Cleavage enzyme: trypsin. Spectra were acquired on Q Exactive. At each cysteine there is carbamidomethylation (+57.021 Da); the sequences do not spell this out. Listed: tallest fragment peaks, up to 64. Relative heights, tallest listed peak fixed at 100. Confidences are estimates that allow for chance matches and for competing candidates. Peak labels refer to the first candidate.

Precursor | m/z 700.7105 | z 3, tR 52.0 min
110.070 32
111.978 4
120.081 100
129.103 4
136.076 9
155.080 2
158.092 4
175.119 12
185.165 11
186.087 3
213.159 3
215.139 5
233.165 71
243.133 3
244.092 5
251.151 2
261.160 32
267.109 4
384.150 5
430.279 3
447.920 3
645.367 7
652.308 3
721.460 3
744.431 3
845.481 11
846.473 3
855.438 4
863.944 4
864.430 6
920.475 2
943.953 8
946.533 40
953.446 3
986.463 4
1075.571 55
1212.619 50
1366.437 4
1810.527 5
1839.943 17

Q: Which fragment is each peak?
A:
mz,ion
110.07,immonium H
120.08,immonium F
158.09,y1-NH3
175.12,y1
186.09,internal-NA
215.14,internal-LE-CO
233.17,a2
243.13,internal-LE
244.09,internal-EN
251.15,internal-LH
261.16,b2
267.11,internal-HE
430.28,y4
645.37,y6
744.43,y7
845.48,y8
855.44,y16-NH3²⁺
863.94,y16²⁺
920.48,y17²⁺
946.53,y9
1075.57,y10
1212.62,y11
1839.94,y17

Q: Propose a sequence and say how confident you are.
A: {"LFLENASLHETTVTNALAR": 0.99}